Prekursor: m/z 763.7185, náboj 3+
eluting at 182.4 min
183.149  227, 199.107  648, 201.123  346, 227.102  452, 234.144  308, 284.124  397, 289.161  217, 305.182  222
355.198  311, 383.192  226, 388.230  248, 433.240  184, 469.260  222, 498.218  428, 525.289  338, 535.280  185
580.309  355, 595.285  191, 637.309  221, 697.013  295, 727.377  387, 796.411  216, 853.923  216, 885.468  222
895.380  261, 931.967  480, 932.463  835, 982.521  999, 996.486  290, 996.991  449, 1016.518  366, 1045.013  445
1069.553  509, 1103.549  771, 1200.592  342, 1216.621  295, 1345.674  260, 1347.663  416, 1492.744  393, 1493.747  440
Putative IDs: no confident match
Neutral mass: 2288.134 Da

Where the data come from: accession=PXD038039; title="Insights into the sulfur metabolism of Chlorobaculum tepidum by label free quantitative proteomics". Taxon: Chlorobaculum tepidum TLS. Experimental condition: material: whole cell lysate; time: 40 hours post incubation. Proteolysis was carried out with trypsin. Which fragmentation method? HCD.